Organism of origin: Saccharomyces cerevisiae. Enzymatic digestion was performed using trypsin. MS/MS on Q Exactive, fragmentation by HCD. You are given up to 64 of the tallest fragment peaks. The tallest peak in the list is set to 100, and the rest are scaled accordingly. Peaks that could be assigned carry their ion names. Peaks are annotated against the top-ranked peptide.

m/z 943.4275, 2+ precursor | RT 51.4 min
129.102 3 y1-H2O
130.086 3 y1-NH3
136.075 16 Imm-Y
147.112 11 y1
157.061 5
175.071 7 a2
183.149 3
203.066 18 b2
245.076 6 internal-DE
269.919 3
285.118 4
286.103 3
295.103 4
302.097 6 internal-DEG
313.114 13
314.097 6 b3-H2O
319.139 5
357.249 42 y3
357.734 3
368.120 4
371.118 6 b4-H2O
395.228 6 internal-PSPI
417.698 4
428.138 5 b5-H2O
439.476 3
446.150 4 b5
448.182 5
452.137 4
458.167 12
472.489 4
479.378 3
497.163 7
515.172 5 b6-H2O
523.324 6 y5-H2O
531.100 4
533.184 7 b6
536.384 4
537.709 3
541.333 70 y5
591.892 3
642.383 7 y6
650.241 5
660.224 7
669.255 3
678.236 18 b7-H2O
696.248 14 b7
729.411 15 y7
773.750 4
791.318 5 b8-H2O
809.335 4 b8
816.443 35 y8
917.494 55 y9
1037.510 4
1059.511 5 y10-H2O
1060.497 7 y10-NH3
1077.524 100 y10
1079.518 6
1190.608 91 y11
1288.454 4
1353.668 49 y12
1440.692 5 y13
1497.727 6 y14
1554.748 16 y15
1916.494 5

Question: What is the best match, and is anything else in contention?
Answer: SDEGGSYLC(cam)TSSTPSPIK, probability 0.99

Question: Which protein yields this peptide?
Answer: Nucleoporin NUP1 (NUP1, P20676), residues 147 to 164.

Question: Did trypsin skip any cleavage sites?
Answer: No missed sites.

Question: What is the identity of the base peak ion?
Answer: The peak at m/z 1077.524 is the ion y10, which here means the last 10 residues (CTSSTPSPIK), charge 1+.